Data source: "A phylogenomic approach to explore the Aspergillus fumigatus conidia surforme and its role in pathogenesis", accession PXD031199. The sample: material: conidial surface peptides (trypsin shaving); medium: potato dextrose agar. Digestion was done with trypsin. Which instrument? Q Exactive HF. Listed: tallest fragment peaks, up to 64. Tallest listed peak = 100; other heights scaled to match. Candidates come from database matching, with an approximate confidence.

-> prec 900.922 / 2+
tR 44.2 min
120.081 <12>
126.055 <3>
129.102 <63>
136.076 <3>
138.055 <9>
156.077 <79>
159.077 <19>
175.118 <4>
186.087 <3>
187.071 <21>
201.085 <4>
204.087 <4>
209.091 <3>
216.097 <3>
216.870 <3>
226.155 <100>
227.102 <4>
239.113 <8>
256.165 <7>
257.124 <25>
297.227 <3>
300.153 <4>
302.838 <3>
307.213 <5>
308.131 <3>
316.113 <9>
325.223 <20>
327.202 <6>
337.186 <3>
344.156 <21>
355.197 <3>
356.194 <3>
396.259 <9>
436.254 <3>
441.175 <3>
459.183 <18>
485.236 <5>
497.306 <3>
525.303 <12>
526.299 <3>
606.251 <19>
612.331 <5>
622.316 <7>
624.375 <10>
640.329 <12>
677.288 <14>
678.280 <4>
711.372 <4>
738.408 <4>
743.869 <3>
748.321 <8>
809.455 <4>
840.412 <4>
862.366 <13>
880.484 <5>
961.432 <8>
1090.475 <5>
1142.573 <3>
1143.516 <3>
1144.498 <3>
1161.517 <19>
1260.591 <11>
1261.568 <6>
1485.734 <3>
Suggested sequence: DAEPKVAEVNAAFDSTH
Probability: 99%
Next best: none
Modified residues: none
Formula: C77H117N21O29
Theoretical neutral mass: 1799.8326 Da
Bonds covered: 14 of 16
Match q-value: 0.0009
Fragment matches:
120.081 <12> <immonium F>
126.055 <3> <n/a>
129.102 <63> <n/a>
136.076 <3> <n/a>
138.055 <9> <n/a>
156.077 <79> <y1>
159.077 <19> <a2>
175.118 <4> <n/a>
186.087 <3> <int. NA>
187.071 <21> <b2>
201.085 <4> <int. AE>
204.087 <4> <n/a>
209.091 <3> <int. EP-H2O>
216.097 <3> <n/a>
216.870 <3> <n/a>
226.155 <100> <int. PK>
227.102 <4> <int. EP>
239.113 <8> <y2-H2O>
256.165 <7> <n/a>
257.124 <25> <y2>
297.227 <3> <n/a>
300.153 <4> <int. VAE>
302.838 <3> <n/a>
307.213 <5> <n/a>
308.131 <3> <n/a>
316.113 <9> <b3>
325.223 <20> <int. PKV>
327.202 <6> <n/a>
337.186 <3> <int. EPK-H2O>
344.156 <21> <y3>
355.197 <3> <int. EPK>
356.194 <3> <int. VNAA>
396.259 <9> <int. PKVA>
436.254 <3> <n/a>
441.175 <3> <y4-H2O>
459.183 <18> <y4>
485.236 <5> <n/a>
497.306 <3> <n/a>
525.303 <12> <int. PKVAE>
526.299 <3> <n/a>
606.251 <19> <y5>
612.331 <5> <a6>
622.316 <7> <b6-H2O>
624.375 <10> <int. PKVAEV>
640.329 <12> <b6>
677.288 <14> <y6>
678.280 <4> <n/a>
711.372 <4> <b7>
738.408 <4> <n/a>
743.869 <3> <n/a>
748.321 <8> <y7>
809.455 <4> <n/a>
840.412 <4> <b8>
862.366 <13> <y8>
880.484 <5> <n/a>
961.432 <8> <y9>
1090.475 <5> <y10>
1142.573 <3> <n/a>
1143.516 <3> <y11-H2O>
1144.498 <3> <y11-NH3>
1161.517 <19> <y11>
1260.591 <11> <y12>
1261.568 <6> <n/a>
1485.734 <3> <y14>